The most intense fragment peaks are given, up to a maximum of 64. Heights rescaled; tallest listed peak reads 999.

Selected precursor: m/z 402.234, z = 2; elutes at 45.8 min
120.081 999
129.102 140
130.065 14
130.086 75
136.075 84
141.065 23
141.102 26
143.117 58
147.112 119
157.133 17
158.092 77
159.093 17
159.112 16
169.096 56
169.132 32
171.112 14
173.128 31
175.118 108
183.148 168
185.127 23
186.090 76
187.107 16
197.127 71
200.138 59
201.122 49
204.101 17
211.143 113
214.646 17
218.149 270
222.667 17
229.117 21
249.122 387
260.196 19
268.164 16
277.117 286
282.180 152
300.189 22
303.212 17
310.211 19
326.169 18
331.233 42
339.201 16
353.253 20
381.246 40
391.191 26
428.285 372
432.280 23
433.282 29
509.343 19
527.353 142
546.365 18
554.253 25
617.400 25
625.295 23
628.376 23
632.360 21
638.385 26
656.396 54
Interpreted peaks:
  120.081 Imm-F
  129.102 y1-H2O
  130.086 y1-NH3
  147.112 y1
  157.133 internal-IA-CO
  169.132 internal-VP-CO
  183.148 internal-PI-CO
  185.127 internal-IA
  197.127 internal-VP
  200.138 y2-H2O
  201.122 y2-NH3
  211.143 internal-PI
  214.646 y4 2+
  218.149 y2
  229.117 internal-EV
  249.122 a2
  277.117 b2
  282.180 internal-PIA
  310.211 internal-VPI
  326.169 internal-EVP
  331.233 y3
  381.246 internal-VPIA
  428.285 y4
  527.353 y5
  638.385 y6-H2O
  656.396 y6
Best match: FEVPIAK (prob. 99%)
Theoretical neutral mass: 802.4589 Da; Backbone bonds with an ion: 6 of 6; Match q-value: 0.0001; Taxon: Mus musculus; Residues whose order the peaks leave open: none

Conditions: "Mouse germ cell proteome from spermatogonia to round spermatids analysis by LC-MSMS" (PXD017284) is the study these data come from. Derived from Mus musculus. Experimental condition: material: male germ cells; fraction: fraction 2. Digestion was done with trypsin. For these measurements the instrument was Q Exactive HF and fragmentation was done by HCD.